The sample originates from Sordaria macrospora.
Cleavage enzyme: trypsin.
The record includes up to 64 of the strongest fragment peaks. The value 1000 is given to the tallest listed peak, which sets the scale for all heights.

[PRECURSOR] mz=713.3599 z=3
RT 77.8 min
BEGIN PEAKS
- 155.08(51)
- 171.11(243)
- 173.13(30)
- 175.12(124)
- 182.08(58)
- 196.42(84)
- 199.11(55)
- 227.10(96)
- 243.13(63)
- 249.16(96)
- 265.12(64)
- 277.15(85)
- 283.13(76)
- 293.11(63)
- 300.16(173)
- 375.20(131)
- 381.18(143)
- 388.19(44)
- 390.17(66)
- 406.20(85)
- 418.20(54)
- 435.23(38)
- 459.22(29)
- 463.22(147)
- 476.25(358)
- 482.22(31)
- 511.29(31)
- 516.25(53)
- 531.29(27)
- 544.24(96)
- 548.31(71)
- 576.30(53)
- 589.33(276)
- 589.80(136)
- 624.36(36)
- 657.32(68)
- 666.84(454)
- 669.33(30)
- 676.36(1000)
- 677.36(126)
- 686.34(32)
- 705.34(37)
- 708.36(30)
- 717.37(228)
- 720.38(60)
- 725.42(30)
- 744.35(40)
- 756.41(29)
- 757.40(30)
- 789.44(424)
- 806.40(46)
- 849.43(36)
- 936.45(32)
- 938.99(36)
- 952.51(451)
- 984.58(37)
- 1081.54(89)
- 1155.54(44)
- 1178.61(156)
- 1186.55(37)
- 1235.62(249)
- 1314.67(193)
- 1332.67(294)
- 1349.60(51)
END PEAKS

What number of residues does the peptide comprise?
The peptide is 19 residues long.

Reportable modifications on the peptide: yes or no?
No reportable modification.

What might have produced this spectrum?
GIEYLETPGPEYLSLTAER
Conf.: 0.99

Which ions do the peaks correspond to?
171.11 b2+; 175.12 y1+; 199.11 internal TP; 227.10 internal PE; 243.13 internal IE; 249.16 internal YL-CO; 265.12 internal EY-CO; 277.15 internal YL; 293.11 internal EY; 300.16 b3+; 375.20 y3+; 381.18 internal PGPE; 388.19 internal IEY-H2O; 390.17 internal PEY; 406.20 internal IEY; 459.22 y4-NH3+; 463.22 b4+; 476.25 y4+; 544.24 internal PGPEY; 548.31 a5+; 576.30 b5+; 589.33 y5+; 589.80 y10++; 666.84 y12++; 676.36 y6+; 705.34 b6+; 708.36 y13-H2O++; 717.37 y13++; 789.44 y7+; 806.40 b7+; 952.51 y8+; 1081.54 y9+; 1178.61 y10+; 1186.55 b11+; 1235.62 y11+; 1314.67 y12-H2O+; 1332.67 y12+; 1349.60 b12+

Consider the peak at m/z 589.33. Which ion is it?
The peak at m/z 589.33 is the ion y5+, which here means the last 5 residues (LTAER), charge 1+.

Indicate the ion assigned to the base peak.
m/z 676.36 corresponds to y6+, i.e. the last 6 residues (SLTAER), charge 1+.